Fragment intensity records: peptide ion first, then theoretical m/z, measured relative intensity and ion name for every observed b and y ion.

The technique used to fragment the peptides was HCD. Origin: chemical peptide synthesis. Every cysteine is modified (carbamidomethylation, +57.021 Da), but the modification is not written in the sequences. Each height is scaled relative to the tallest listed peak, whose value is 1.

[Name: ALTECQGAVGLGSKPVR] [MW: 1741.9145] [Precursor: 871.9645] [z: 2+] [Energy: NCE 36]
idx;m/z;Relative;Annotation
1;175.119;0.16;y1
2;185.128;0.23;b2
3;286.176;0.19;b3
4;371.240;0.36;y3
5;415.219;0.06;b4
6;499.335;0.10;y4
7;586.367;0.06;y5
8;643.389;0.34;y6
9;729.380;0.06;y14²⁺
10;756.473;0.15;y7
11;779.904;0.07;y15²⁺
12;813.494;1.00;y8
13;912.562;0.54;y9
14;983.600;0.25;y10
15;1040.621;0.98;y11
16;1168.680;0.37;y12
17;1328.710;0.40;y13
18;1457.753;0.21;y14
19;1558.801;0.09;y15
//

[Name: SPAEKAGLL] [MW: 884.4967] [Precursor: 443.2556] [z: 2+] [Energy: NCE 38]
idx;m/z;Relative;Annotation
1;132.102;0.76;y1
2;185.092;0.87;b2
3;245.186;0.17;y2
4;256.129;0.30;b3
5;257.137;0.02;b5²⁺
6;302.207;0.02;y3
7;321.166;0.01;b7²⁺
8;373.245;0.06;y4
9;377.708;0.01;b8²⁺
10;385.172;0.14;b4
11;399.740;0.56;y8²⁺
12;501.340;0.61;y5
13;513.267;0.04;b5
14;584.304;0.04;b6
15;630.382;0.49;y6
16;641.325;0.13;b7
17;701.419;1.00;y7
18;754.409;0.04;b8
19;798.472;0.04;y8
//

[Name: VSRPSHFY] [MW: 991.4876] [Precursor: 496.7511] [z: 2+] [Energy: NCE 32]
idx;m/z;Relative;Annotation
1;182.081;0.61;y1
2;329.150;0.25;y2
3;332.680;0.55;b6²⁺
4;343.209;0.05;b3
5;406.214;0.18;b7²⁺
6;447.217;0.03;y7²⁺
7;527.294;0.15;b5
8;650.293;0.08;y5
9;664.353;1.00;b6
10;811.421;0.07;b7
11;893.426;0.09;y7
//

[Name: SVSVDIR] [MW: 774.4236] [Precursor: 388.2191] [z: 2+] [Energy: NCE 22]
idx;m/z;Relative;Annotation
1;175.119;0.02;y1
2;187.108;0.26;b2
3;274.140;0.02;b3
4;288.203;0.06;y2
5;295.169;0.02;y5²⁺
6;344.703;0.01;y6²⁺
7;403.230;0.08;y3
8;502.298;0.06;y4
9;589.330;1.00;y5
10;688.399;0.01;y6
//

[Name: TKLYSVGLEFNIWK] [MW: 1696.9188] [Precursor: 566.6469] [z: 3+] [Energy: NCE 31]
idx;m/z;Relative;Annotation
1;147.113;0.22;y1
2;230.150;0.14;b2
3;297.168;0.02;b5²⁺
4;333.192;0.71;y2
5;343.234;0.06;b3
6;354.197;0.06;y5²⁺
7;446.276;0.18;y3
8;475.261;0.04;y7²⁺
9;506.297;0.09;b4
10;560.319;0.34;y4
11;593.329;0.25;b5
12;596.822;0.01;y10²⁺
13;683.374;0.05;b12²⁺
14;692.398;0.15;b6
15;707.388;0.93;y5
16;749.419;0.58;b7
17;836.430;1.00;y6
18;862.503;0.15;b8
19;949.514;0.08;y7
20;991.546;0.08;b9
21;1006.536;0.41;y8
22;1105.604;0.01;y9
23;1138.614;0.01;b10
24;1192.636;0.01;y10
25;1252.657;0.02;b11
26;1365.741;0.01;b12
//

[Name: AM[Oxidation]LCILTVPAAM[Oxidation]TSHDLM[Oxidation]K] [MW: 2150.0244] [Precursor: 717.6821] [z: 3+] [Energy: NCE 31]
idx;m/z;Relative;Annotation
1;147.113;0.33;y1
2;219.080;0.71;b2
3;294.148;0.05;y2
4;332.164;0.26;b3
5;492.194;0.13;b4
6;533.239;0.05;y9²⁺
7;605.279;0.09;b5
8;617.284;1.00;y11²⁺
9;659.318;0.05;y5
10;666.818;0.13;y12²⁺
11;718.363;0.69;b6
12;746.350;0.08;y6
13;773.884;0.35;y14²⁺
14;830.426;0.13;y15²⁺
15;847.398;0.09;y7
16;910.441;0.11;y16²⁺
17;966.983;0.12;y17²⁺
18;1136.507;0.05;y10
19;1233.560;0.58;y11
20;1433.676;0.07;y13
//

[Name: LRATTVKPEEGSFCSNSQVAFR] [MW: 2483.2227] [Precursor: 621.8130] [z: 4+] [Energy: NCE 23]
idx;m/z;Relative;Annotation
1;175.119;0.01;y1
2;246.650;0.01;y4²⁺
3;310.679;0.01;y5²⁺
4;322.187;0.01;y2
5;354.195;0.01;y6²⁺
6;385.748;0.01;b7²⁺
7;393.224;0.07;y3
8;411.217;0.01;y7²⁺
9;472.921;0.01;b13³⁺
10;492.293;0.09;y4
11;526.264;0.01;b14³⁺
12;534.748;0.01;y9²⁺
13;555.275;0.01;b15³⁺
14;591.828;0.01;b11²⁺
15;593.289;0.01;b16³⁺
16;608.282;0.01;y10²⁺
17;620.352;0.05;y5
18;622.300;1.00;b17³⁺
19;635.344;0.05;b12²⁺
20;642.393;0.02;b6
21;664.986;0.01;b18³⁺
22;698.009;0.01;b19³⁺
23;707.383;0.05;y6
24;708.878;0.07;b13²⁺
25;770.488;0.01;b7
26;788.893;0.05;b14²⁺
27;821.426;0.02;y7
28;832.409;0.03;b15²⁺
29;889.431;0.03;b16²⁺
30;908.458;0.02;y8
31;932.947;0.01;b17²⁺
32;996.976;0.01;b18²⁺
33;1068.489;0.01;y9
//

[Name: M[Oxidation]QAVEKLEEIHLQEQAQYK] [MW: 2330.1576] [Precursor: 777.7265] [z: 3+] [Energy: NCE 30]
idx;m/z;Relative;Annotation
1;147.113;0.61;y1
2;276.101;0.93;b2
3;310.176;0.82;y2
4;347.138;0.81;b3
5;438.235;0.20;y3
6;446.207;0.33;b4
7;509.272;0.28;y4
8;572.791;0.49;y9²⁺
9;575.249;0.16;b5
10;594.302;0.19;b10²⁺
11;629.333;0.39;y10²⁺
12;637.330;0.25;y5
13;662.832;0.36;b11²⁺
14;693.854;0.28;y11²⁺
15;766.373;0.77;y6
16;783.403;0.17;b13²⁺
17;814.918;0.26;y13²⁺
18;878.965;0.65;y14²⁺
19;894.432;0.84;y7
20;943.486;0.60;y15²⁺
21;947.472;0.42;b16²⁺
22;993.021;0.43;y16²⁺
23;1007.516;0.84;y8
24;1011.502;0.31;b17²⁺
25;1028.539;1.00;y17²⁺
26;1144.575;0.44;y9
27;1187.598;0.29;b10
28;1386.701;0.15;y11
//

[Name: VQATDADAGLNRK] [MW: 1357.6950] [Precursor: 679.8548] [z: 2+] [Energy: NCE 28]
idx;m/z;Relative;Annotation
1;147.113;0.02;y1
2;228.134;0.95;b2
3;299.171;0.31;b3
4;303.214;0.02;y2
5;400.219;0.09;b4
6;417.257;0.07;y3
7;422.735;0.02;y8²⁺
8;515.246;0.10;b5
9;530.341;0.02;y4
10;530.773;0.10;y10²⁺
11;566.291;0.49;y11²⁺
12;586.283;0.03;b6
13;587.362;0.17;y5
14;606.802;0.03;b12²⁺
15;630.321;0.38;y12²⁺
16;658.399;0.50;y6
17;701.310;0.14;b7
18;772.347;0.03;b8
19;773.426;0.22;y7
20;844.464;0.31;y8
21;942.453;0.03;b10
22;959.490;0.30;y9
23;1056.496;0.01;b11
24;1060.538;0.43;y10
25;1131.575;1.00;y11
26;1212.597;0.01;b12
27;1259.634;0.01;y12
//